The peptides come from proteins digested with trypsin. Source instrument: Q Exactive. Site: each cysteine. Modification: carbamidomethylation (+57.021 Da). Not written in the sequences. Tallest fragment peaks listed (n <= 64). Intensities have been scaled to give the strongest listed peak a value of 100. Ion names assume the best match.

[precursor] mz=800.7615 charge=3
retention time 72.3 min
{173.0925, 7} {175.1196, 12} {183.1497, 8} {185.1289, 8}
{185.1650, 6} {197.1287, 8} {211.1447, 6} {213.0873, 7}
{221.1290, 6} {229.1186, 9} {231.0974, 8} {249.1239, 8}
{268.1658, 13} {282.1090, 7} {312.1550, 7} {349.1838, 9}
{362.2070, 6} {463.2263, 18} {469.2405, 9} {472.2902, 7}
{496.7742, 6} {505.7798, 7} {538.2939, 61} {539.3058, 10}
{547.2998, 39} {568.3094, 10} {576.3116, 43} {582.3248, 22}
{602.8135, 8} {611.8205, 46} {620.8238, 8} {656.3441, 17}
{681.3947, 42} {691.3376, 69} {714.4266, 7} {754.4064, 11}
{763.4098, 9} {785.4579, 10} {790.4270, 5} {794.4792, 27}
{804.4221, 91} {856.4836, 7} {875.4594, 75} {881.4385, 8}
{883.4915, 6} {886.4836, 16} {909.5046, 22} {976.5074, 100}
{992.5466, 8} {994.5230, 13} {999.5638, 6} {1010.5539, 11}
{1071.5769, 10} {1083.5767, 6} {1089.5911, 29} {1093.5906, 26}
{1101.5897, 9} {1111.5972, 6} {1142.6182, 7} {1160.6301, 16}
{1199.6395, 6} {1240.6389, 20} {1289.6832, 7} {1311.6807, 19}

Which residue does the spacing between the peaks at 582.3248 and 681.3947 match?
gap=99.0699; residue=valine (V); residue mass=99.0684

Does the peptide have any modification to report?
No, there is none to report.

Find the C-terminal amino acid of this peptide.
It is arginine (R).

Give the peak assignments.
173.0925 internal-TA
175.1196 y(1)
183.1497 a(2)
185.1289 internal-AL
211.1447 b(2)
213.0873 internal-TE-H2O
229.1186 internal-ID
231.0974 internal-TE
349.1838 y(3)
463.2263 y(4)
469.2405 internal-PSGGAV
576.3116 y(5)
582.3248 b(7)
681.3947 b(8)
691.3376 y(6)
794.4792 b(9)
804.4221 y(7)
875.4594 y(8)
909.5046 b(10)
976.5074 y(9)
992.5466 b(11)-H2O
1010.5539 b(11)
1071.5769 y(10)-H2O
1089.5911 y(10)
1093.5906 b(12)-H2O
1111.5972 b(12)
1142.6182 y(11)-H2O
1160.6301 y(11)
1240.6389 b(13)
1289.6832 y(12)
1311.6807 b(14)

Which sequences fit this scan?
LPSGGAVVIDTTEALTAIDINSSR, probability 95%

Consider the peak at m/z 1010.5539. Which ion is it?
That peak, m/z 1010.5539, is b(11): the first 11 residues (LPSGGAVVIDT), charge 1+.

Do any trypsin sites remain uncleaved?
None present.

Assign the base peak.
m/z 976.5074 is assigned as y(9), that is, the last 9 residues (TAIDINSSR), charge 1+.

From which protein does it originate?
Ribonuclease E (rne, A0A6L9JLK5), residues 285 to 308.